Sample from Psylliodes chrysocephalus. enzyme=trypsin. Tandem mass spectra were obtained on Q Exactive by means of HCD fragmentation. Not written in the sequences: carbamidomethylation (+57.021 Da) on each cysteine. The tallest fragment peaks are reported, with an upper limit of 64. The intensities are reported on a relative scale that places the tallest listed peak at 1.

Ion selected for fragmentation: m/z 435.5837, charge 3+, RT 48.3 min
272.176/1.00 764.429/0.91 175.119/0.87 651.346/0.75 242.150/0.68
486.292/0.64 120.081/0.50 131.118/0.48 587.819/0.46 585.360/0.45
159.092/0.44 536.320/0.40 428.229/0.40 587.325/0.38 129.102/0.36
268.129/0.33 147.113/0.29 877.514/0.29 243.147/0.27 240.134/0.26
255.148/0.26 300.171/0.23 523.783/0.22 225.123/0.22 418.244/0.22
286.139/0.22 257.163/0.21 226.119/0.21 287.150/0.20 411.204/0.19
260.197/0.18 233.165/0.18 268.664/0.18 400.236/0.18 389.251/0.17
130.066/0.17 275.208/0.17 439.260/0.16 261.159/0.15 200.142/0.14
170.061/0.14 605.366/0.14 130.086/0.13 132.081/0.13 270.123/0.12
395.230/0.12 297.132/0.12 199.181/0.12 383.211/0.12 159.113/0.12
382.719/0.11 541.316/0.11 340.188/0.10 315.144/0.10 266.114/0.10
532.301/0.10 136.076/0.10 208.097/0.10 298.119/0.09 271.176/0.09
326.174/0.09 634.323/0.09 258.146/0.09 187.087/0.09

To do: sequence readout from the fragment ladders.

For the precursor at m/z 435.5837 in charge state 3+, the neutral mass is 1303.729 Da.

y series, read from the C-terminus, starting from water plus a proton (19.018):
y1 147.113: +128.095 = K
y2 275.208: +128.095 = K
y3 389.251: +114.043 = N
y4 536.320: +147.069 = F
y5 651.346: +115.026 = D
y6 764.429: +113.083 = L/I
y7 877.514: +113.085 = L/I
The whole peptide (MH+) lies 427.22 above the last y ion, matching a stretch of undetermined residues

b series, reading in from the N-terminus, initial value a proton (1.007):
b2 242.150: +241.143 = possibly L/I + Q (order not shown)
b3 428.229: +186.079 = W
b4 541.316: +113.087 = L/I

Together the steps give [241.143]WLLDFNKK, with each open stretch written as its mass. Read L as L or I.

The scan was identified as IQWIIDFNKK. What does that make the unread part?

IQ accounts for the 241.143 gap (calc. 241.143).
The peptide's calculated mass is 1303.729 Da.

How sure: 0.99
Peak annotations: 120.08 [Imm-F]; 129.10 [y1-H2O]; 130.09 [y1-NH3]; 147.11 [y1]; 159.09 [Imm-W]; 225.12 [b2-NH3]; 242.15 [b2]; 243.15 [int. NK]; 268.66 [y4(2+)]; 272.18 [int. WI-CO]; 275.21 [y2]; 287.15 [int. QW-CO]; 300.17 [int. WI]; 315.14 [int. QW]; 326.17 [y5(2+)]; 382.72 [y6(2+)]; 389.25 [y3]; 400.24 [a3]; 411.20 [b3-NH3]; 428.23 [b3]; 439.26 [y7(2+)]; 523.78 [y8-NH3(2+)]; 532.30 [y8(2+)]; 536.32 [y4]; 541.32 [b4]; 587.33 [y9-H2O(2+)]; 587.82 [y9-NH3(2+)]; 634.32 [y5-NH3]; 651.35 [y5]; 764.43 [y6]; 877.51 [y7]